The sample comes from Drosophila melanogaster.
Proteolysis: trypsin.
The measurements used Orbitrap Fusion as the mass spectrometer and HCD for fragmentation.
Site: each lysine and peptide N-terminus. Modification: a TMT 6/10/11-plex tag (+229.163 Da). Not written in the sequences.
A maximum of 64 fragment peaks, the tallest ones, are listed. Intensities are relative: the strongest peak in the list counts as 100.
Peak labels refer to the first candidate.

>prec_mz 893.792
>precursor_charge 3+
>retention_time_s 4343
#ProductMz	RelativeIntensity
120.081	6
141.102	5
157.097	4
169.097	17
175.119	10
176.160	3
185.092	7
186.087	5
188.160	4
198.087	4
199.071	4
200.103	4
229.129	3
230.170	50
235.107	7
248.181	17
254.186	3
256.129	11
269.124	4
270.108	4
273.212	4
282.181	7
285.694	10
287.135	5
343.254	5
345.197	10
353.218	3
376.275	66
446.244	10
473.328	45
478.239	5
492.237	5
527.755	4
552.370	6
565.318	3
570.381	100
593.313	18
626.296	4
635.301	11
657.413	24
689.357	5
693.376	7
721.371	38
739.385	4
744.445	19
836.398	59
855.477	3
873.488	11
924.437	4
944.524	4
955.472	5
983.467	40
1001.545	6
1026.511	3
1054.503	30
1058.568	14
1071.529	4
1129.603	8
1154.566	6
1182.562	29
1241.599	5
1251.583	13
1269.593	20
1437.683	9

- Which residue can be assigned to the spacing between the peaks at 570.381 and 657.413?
  Taking the difference yields 87.032, in agreement with serine (S), residue mass 87.032.

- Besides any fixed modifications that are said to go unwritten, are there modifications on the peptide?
  No, there is none to report.

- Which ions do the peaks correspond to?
  376.275 y1+; 473.328 y2+; 570.381 y3+; 285.694 y3++; 657.413 y4+; 744.445 y5+; 873.488 y6+; 944.524 y7+; 1001.545 y8+; 1058.568 y9+; 1129.603 y10+; 345.197 b1+; 446.244 b2+; 593.313 b3+; 721.371 b4+; 836.398 b5+; 983.467 b6+; 1054.503 b7+; 1182.562 b8+; 1269.593 b9+; 1437.683 b11+; 552.370 y3-H2O+; 855.477 y6-H2O+; 1251.583 b9-H2O+; 565.318 a3+; 693.376 a4+; 955.472 a6+; 1026.511 a7+; 1154.566 a8+; 1241.599 a9+; 141.102 int. PA-CO; 157.097 int. SP-CO; 169.097 int. PA; 185.092 int. SP; 186.087 int. AGG; 200.103 int. AQ; 256.129 int. SPA; 269.124 int. AQS-H2O; 282.181 int. PAI; 287.135 int. AQS; 353.218 int. PAIA; 120.081 imm(F); 230.170 whole tag

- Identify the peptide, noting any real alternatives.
  DTFQDFAQSPAIAGGAESSPPK [high, 99%]

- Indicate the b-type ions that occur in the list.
  b1, b2, b3, b4, b5, b6, b7, b8, b9 and b11.

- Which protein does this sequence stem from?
  MICOS complex subunit MIC13 homolog QIL1 (QIL1, Q9VVH3), residues 101 to 122.